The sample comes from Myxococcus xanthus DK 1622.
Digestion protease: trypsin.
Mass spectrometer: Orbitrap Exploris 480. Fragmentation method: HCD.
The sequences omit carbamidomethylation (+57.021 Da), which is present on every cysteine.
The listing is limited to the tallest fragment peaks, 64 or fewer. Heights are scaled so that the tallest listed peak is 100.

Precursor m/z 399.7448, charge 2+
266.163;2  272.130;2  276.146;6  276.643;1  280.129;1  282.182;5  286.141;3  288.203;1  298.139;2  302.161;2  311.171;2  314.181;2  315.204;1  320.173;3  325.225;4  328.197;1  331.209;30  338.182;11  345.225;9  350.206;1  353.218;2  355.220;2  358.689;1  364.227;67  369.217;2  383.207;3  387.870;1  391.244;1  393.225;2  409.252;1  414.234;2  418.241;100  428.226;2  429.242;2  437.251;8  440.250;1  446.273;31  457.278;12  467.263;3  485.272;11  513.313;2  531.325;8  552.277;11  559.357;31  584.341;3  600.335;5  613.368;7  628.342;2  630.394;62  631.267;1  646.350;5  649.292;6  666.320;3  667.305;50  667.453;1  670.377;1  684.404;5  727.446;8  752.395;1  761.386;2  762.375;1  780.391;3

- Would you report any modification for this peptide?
  No reportable modification.

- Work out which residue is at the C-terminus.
  R, that is, arginine.

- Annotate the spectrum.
  282.182 internal-PAI | 288.203 y2 | 325.225 a4 | 328.197 y3-NH3 | 345.225 y3 | 353.218 b4 | 355.220 y7-H2O++ | 364.227 y7++ | 429.242 y4-NH3 | 440.250 internal-PAITG | 446.273 y4 | 559.357 y5 | 613.368 y6-NH3 | 630.394 y6 | 727.446 y7

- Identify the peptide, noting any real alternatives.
  * APAITGIR	near certain

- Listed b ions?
  b4.